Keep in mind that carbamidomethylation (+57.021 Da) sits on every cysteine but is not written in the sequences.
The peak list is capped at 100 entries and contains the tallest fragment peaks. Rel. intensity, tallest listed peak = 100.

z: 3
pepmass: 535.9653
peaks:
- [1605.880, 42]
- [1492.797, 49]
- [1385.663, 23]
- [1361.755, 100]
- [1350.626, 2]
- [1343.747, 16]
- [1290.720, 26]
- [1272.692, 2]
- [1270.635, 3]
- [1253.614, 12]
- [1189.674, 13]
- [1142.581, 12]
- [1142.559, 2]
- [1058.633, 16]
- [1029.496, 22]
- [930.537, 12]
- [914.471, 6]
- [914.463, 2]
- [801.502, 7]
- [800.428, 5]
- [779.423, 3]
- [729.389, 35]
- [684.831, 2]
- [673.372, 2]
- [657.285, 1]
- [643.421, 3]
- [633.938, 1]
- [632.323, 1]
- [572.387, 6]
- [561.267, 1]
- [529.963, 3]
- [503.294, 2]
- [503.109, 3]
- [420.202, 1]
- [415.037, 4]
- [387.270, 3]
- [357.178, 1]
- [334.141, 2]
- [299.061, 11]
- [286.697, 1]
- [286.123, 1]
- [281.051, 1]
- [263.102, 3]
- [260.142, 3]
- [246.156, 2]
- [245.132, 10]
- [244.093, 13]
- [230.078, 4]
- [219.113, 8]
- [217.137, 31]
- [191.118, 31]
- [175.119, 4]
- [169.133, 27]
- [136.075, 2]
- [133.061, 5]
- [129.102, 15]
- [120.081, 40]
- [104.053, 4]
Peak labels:
175.119	y1 +R
387.270	y3 +LV
572.387	y5 +GK
286.697	y5++
643.421	y6 +A
930.537	y9 +EAS
1058.633	y10 +K
1189.674	y11 +M
1290.720	y12 +T
1361.755	y13 +A
1492.797	y14 +M
245.132	b2 +LM
1343.747	y13-H2O
217.137	a2
529.963	precursor-H2O+++
1605.880	precursor
260.142	internal MK
104.053	imm M
ID: LMATMKEASAGKLVR, probability 99%
Chemical formula: C68H124N20O20S2
Monoisotopic mass: 1604.8742 Da
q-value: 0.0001
Source protein: Large ribosomal subunit protein uL10 (rplJ, P0A7J5)
Protein's organism: Escherichia coli

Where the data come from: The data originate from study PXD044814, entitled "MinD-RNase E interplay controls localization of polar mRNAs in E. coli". The sample is from Escherichia coli. Minicells purified and lysed; anti-GFP pull-down of MS2-GFP-bound mRNA-protein complexes; on-bead trypsin digestion, C18 stage tips; nano-UPLC (Easy-nLC1000) 240-min gradient on Q Exactive Plus, HCD; MaxQuant/Perseus analysis. Experimental condition: strain: chi1488 (minicell-producing); material: minicells (cell poles); extract: anti-GFP pull-down of MS2-GFP-bound RNA, on-bead tryptic digest. Proteins were proteolysed with trypsin. Instrument: Q Exactive Plus. Charge deconvolution was applied to those fragments whose charge was readable.